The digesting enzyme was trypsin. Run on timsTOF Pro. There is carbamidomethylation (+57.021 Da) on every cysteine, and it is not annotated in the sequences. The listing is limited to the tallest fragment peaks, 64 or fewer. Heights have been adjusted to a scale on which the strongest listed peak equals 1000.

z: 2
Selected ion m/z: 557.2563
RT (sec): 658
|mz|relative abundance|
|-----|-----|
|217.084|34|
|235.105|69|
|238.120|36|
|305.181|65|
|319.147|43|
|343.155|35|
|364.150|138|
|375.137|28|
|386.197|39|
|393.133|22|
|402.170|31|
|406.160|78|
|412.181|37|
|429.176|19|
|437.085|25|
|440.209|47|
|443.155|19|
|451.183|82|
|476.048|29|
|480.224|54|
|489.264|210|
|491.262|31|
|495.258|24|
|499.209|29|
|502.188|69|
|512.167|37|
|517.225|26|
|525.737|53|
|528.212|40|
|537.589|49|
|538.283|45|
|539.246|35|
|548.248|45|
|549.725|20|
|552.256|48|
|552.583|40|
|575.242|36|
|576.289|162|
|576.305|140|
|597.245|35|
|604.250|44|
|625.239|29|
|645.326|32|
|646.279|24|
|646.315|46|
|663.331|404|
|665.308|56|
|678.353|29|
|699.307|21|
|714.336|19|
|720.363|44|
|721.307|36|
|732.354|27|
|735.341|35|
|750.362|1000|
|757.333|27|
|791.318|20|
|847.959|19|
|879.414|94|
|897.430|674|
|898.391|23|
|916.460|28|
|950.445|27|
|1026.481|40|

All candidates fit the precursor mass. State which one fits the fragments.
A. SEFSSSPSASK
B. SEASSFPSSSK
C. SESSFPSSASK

A = SEFSSSPSASK. Number of matched b and y ions: 11 for A, 3 for B and 5 for C.

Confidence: secure
Explained peaks: 305.181: y3, 489.264: y5, 576.305: y6, 663.331: y7, 750.362: y8, 897.430: y9, 1026.481: y10, 217.084: b2, 364.150: b3, 451.183: b4, 625.239: b6, 645.326: y7-H2O, 646.315: y7-NH3, 732.354: y8-H2O, 879.414: y9-H2O, 440.209: y9-H2O^2, 791.318: b8-H2O, 548.248: prec-H2O^2